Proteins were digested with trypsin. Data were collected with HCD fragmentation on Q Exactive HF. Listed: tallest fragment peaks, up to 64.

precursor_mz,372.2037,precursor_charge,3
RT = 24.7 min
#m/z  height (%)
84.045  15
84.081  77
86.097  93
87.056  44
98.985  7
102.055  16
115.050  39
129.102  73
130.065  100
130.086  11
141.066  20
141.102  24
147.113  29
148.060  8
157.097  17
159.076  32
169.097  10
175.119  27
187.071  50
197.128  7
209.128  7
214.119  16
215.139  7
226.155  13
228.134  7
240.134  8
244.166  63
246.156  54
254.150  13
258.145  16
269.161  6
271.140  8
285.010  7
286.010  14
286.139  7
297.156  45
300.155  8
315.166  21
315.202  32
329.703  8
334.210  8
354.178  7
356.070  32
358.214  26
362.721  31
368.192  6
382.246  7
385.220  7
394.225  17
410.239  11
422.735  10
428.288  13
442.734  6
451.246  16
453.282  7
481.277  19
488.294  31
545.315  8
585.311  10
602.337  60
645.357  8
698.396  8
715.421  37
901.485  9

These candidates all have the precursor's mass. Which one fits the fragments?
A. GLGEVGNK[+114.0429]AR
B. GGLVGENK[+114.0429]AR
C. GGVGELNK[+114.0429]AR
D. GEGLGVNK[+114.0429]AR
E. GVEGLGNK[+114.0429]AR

Answer: C, GGVGELNK[+114.0429]AR.

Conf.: confident, 99%
Annotation: 175.12 y1; 246.16 y2; 488.29 y3; 602.34 y4; 715.42 y5; 358.21 y5 2+; 422.74 y6 2+; 901.49 y7; 451.25 y7 2+; 115.05 b2; 214.12 b3; 271.14 b4; 585.31 y4-NH3; 698.40 y5-NH3; 442.73 y7-NH3 2+; 87.06 a2; 286.14 internal VGE; 300.16 internal GEL; 84.05 immonium E-H2O; 86.10 immonium L/I; 102.06 immonium E